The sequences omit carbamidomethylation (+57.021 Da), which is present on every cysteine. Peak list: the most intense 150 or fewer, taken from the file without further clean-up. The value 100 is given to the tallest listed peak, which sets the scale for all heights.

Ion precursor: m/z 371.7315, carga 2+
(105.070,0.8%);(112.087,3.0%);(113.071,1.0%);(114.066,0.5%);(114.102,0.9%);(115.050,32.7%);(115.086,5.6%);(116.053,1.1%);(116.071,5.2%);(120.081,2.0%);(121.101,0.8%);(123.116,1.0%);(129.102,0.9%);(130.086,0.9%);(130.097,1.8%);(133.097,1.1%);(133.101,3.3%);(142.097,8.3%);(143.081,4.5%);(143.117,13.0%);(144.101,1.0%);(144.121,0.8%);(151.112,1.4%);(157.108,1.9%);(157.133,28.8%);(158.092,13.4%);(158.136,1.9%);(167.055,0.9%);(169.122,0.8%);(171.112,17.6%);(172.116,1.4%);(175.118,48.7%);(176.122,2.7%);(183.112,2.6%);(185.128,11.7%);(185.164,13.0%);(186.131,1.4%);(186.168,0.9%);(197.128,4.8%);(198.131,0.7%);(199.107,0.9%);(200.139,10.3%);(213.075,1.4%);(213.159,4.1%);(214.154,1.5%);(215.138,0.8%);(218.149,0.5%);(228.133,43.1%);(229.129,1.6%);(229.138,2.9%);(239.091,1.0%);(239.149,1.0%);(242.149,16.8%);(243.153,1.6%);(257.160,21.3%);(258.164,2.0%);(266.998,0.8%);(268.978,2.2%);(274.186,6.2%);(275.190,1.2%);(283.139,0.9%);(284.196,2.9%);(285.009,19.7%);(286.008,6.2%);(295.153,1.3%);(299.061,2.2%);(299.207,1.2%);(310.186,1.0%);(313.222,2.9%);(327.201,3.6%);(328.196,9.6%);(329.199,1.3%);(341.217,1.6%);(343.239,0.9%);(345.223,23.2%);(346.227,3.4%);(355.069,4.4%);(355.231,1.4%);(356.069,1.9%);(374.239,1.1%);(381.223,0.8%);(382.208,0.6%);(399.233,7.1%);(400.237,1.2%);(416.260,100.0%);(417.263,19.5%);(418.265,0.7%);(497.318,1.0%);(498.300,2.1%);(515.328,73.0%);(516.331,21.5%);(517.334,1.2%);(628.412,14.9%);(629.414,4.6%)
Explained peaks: 175.12 (y1), 274.19 (y2), 345.22 (y3), 416.26 (y4), 515.33 (y5), 628.41 (y6), 115.05 (b1), 228.13 (b2), 327.20 (b3), 157.11 (y1-18), 158.09 (y1-17), 257.16 (y2-17), 328.20 (y3-17), 399.23 (y4-17), 498.30 (y5-17), 200.14 (a2), 299.21 (a3), 115.09 (internal AA-28), 143.08 (internal AA), 143.12 (internal VA-28), 171.11 (internal VA), 185.16 (internal LV-28), 213.16 (internal LV), 242.15 (internal VAA), 284.20 (internal LVA), 341.22 (internal VAAV), 355.23 (internal LVAA), 112.09 (R-17 immonium), 116.05 (b1 13C), 144.12 (internal VA-28 13C), 172.12 (internal VA 13C), 176.12 (y1 13C), 186.17 (internal LV-28 13C), 229.14 (b2 13C), 243.15 (internal VAA 13C), 258.16 (y2-17 13C), 275.19 (y2 13C), 329.20 (y3-17 13C), 346.23 (y3 13C), 400.24 (y4-17 13C), 417.26 (y4 13C), 418.27 (y4 13C2), 516.33 (y5 13C), 517.33 (y5 13C2), 629.41 (y6 13C)
Matches: {"[Carbamyl]-ALVAAVR": 0.90}
Modified residues: carbamylation on the N-terminus
Chemical formula: C32H59N11O9
Monoisotopic mass: 741.4497 Da
Precursor error: -1.7 ppm
Explained intensity: 80%
Backbone bonds with an ion: 6 of 6
Source protein: Albumin (Alb, P02770)
Protein positions: 213-219
Protein's organism: Rattus norvegicus
Precursor neutral mass: 741.448 Da

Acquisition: Organism(s): Rattus norvegicus. Experimental condition: method: nanoLC-MS/MS, data-dependent acquisition, label-free. Peptides were produced with trypsin as the protease.